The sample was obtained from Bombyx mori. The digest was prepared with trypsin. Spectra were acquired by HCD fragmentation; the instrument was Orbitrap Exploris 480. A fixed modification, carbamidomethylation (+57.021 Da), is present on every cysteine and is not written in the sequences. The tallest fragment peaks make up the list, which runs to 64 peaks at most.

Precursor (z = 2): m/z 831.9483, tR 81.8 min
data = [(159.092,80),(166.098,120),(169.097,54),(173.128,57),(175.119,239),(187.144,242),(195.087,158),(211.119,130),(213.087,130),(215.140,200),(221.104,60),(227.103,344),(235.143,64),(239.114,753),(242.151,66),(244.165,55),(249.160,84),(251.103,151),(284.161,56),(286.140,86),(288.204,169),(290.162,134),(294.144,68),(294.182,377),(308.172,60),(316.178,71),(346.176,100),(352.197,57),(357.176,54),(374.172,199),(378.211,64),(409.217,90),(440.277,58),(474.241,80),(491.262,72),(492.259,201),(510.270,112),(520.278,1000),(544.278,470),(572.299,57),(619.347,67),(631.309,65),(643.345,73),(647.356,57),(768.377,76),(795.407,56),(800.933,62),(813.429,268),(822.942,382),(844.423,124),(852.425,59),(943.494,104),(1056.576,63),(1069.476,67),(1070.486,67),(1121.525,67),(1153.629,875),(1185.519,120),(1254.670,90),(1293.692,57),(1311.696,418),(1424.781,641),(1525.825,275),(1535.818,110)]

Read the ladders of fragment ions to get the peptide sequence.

The precursor's neutral mass is 1661.882 Da, given m/z 831.9483 and charge 2+.

Stepping through the y ions from the C-terminus, beginning from water plus a proton (19.018):
y1 175.119: +156.101 = R
y2 288.204: +113.085 = L/I
y? 844.423: +556.219 = a stretch of undetermined residues
y? 943.494: +99.071 = V
y? 1056.576: +113.082 = L/I
y? 1153.629: +97.053 = P
y? 1254.670: +101.041 = T
y? 1311.696: +57.026 = G
y? 1424.781: +113.085 = L/I
y? 1525.825: +101.044 = T
Delta (MH+ - last y): 137.06 = H

From a start of one proton (1.007), the b ions read from the N-terminal end:
b2 239.114: +238.107 = perhaps H + T (order unknown)
b3 352.197: +113.083 = L/I
b4 409.217: +57.020 = G
b5 510.270: +101.053 = T

These steps get as far as HTLGTPLV<gap 556.219>LR, leaving the gaps open. Any L could be I.

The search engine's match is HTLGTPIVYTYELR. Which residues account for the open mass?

- YTYE: calculated 556.217, observed 556.219
Total: 1661.878 Da calculated, 1661.882 Da from the precursor.

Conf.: 99%
What each peak is: 175.119 is y1; 187.144 is internal TL-CO; 211.119 is a2; 215.140 is internal TL; 221.104 is b2-H2O; 239.114 is b2; 288.204 is y2; 352.197 is b3; 409.217 is b4; 492.259 is b5-H2O; 510.270 is b5; 520.278 is y8-NH3 2+; 822.942 is p-H2O 2+; 844.423 is y6; 943.494 is y7; 1056.576 is y8; 1153.629 is y9; 1254.670 is y10; 1293.692 is y11-H2O; 1311.696 is y11; 1424.781 is y12; 1525.825 is y13